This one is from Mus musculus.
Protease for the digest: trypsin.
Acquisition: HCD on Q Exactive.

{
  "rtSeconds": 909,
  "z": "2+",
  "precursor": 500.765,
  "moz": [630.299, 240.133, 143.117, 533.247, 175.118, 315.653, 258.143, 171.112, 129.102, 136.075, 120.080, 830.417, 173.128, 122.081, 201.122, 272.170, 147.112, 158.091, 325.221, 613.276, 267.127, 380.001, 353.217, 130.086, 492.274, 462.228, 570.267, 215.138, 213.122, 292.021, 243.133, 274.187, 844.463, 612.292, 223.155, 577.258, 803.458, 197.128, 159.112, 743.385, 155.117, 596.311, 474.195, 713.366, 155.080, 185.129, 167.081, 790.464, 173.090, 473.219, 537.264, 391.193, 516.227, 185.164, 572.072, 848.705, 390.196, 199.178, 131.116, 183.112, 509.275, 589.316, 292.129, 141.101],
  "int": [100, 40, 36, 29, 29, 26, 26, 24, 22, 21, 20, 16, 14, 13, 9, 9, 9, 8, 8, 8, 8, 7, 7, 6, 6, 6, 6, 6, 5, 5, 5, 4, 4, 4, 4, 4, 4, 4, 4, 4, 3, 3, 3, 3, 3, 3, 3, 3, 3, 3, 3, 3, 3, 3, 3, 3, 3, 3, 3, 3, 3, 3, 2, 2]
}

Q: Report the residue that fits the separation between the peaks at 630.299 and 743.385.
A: Taking the difference yields 113.086, in agreement with leucine or isoleucine (L/I), residue mass 113.084.

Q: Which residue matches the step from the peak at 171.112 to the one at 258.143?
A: Spacing 87.031 -> serine (S), residue mass 87.032.

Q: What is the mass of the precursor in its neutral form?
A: Neutral mass = 2 × (m/z − 1.00728) = 999.515 Da.

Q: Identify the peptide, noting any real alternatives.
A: GLSLPPACSR 99%

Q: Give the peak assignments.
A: 175.118 y1, 533.247 y5, 267.127 y5^2, 630.299 y6, 315.653 y6^2, 743.385 y7, 830.417 y8, 171.112 b2, 258.143 b3, 158.091 y1-17, 612.292 y6-18, 613.276 y6-17, 240.133 b3-18, 353.217 b4-18, 143.117 a2, 173.128 LS-28 internal, 183.112 LS-18 internal, 201.122 LS internal

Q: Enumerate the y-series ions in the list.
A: y1, y5, y6, y7 and y8.

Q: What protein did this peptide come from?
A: Creatine kinase S-type, mitochondrial (Ckmt2, Q6P8J7), residues 173 to 182.

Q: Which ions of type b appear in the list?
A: b2 and b3.

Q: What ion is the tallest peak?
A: Ion y6 is the peak at m/z 630.299: the last 6 residues (PPACSR), charge 1+.